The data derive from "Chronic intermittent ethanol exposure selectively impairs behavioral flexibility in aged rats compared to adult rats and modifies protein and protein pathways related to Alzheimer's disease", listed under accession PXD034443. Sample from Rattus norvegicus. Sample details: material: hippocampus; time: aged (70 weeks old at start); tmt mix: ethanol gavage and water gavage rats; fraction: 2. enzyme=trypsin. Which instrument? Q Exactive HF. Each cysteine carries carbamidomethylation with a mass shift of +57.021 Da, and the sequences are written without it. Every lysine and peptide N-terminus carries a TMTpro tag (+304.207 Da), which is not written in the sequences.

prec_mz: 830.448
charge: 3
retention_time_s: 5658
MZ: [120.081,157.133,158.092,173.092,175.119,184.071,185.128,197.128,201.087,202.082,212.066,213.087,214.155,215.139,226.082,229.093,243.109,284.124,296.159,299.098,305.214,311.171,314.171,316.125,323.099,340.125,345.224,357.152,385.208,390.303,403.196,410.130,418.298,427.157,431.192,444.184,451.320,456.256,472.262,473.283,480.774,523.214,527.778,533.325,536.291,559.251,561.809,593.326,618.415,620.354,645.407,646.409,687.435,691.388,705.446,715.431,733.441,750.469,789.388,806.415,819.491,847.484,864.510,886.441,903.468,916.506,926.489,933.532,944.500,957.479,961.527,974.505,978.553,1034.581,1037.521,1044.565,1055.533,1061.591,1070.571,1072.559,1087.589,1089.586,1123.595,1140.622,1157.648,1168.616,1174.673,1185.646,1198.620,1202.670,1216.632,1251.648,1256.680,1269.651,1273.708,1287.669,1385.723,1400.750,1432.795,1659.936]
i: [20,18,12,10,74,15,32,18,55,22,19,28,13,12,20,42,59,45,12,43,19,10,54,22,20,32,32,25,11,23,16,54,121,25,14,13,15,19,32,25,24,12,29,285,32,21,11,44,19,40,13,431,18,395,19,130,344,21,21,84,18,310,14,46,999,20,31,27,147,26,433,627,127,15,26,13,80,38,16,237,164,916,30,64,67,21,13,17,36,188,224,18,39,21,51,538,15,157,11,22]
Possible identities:
  IDLSNNQIAEIAPDAFQGLR: 99%
Modified residues: only the fixed ones
Elemental formula: C103[13C]7H178N28[15N]2O35
Cleavages seen: 18 of 19
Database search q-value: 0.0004
Neutral mass: 2488.322 Da
Fragment ions: {"F immonium": 120.081, "internal-IA-CO": 157.133, "y1-NH3": 158.092, "internal-AE-CO": 173.092, "y1": 175.119, "internal-SN-H2O": 184.071, "internal-IA": 185.128, "internal-AE": 201.087, "internal-SN": 202.082, "internal-PD": 213.087, "internal-NN": 229.093, "internal-NQ": 243.109, "internal-APD": 284.124, "internal-IAE-H2O": 296.159, "tag ion": 305.214, "internal-IAE": 314.171, "internal-SNN": 316.125, "y3": 345.224, "internal-NNQ": 357.152, "internal-AEIA": 385.208, "a1": 390.303, "b1": 418.298, "internal-PDAF": 431.192, "internal-SNNQ": 444.184, "y4-NH3": 456.256, "y4": 473.283, "b2": 533.325, "internal-PDAFQ": 559.251, "a3": 618.415, "y5": 620.354, "b3": 646.409, "y6": 691.388, "a4": 705.446, "b4-H2O": 715.431, "b4": 733.441, "y7-NH3": 789.388, "y7": 806.415, "a5": 819.491, "b5": 847.484, "y8-NH3": 886.441, "y8": 903.468, "a6": 933.532, "b6-NH3": 944.500, "y9-NH3": 957.479, "b6": 961.527, "y9": 974.505, "a7": 1061.591, "y10-NH3": 1070.571, "b7-NH3": 1072.559, "y10": 1087.589, "b7": 1089.586, "a8": 1174.673, "b8-NH3": 1185.646, "y11-H2O": 1198.620, "b8": 1202.670, "y11": 1216.632, "b9-NH3": 1256.680, "y12-H2O": 1269.651, "b9": 1273.708, "y12": 1287.669, "b10-NH3": 1385.723, "y13": 1400.750}